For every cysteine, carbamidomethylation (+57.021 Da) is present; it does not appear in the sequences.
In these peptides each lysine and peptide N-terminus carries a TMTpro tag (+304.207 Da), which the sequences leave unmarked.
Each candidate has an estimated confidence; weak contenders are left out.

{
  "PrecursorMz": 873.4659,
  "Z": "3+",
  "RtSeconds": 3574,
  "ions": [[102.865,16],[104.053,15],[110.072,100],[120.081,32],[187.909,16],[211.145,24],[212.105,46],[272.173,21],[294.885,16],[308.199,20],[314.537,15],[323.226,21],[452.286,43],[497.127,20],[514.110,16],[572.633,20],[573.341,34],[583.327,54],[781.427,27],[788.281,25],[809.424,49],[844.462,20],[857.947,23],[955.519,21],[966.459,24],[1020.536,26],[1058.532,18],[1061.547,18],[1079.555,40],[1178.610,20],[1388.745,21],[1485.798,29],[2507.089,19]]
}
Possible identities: {"FMPEPNLPPLVLYDDTSLPR": "very likely"}
Modified residues: only the fixed ones
Formula: C115[13C]7H189N25[15N]2O34S
Theoretical neutral mass: 2617.3787 Da
Error: -1.1 ppm
Intensity explained: 51%
Backbone bonds with an ion: 9 of 19
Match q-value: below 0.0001
Protein: Glutamyl-tRNA(Gln) amidotransferase subunit B, mitochondrial (Gatb, Q99JT1)
Protein positions: 337-356
Species: Mus musculus
Precursor neutral mass: 2617.376 Da
Explained peaks: imm(M) = 104.053, imm(F) = 120.081, int LP = 211.145, int PN = 212.105, y2 = 272.173, int LPP = 308.199, b1 = 452.286, y5 = 573.341, b2 = 583.327, a4 = 781.427, b4 = 809.424, y8 = 966.459, y10 = 1178.610, y12 = 1388.745, y13 = 1485.798

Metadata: The analysed material came from Mus musculus. Conditions of this sample: material: medial prefrontal cortex. Cleaved with trypsin. MS used: Orbitrap Fusion Lumos.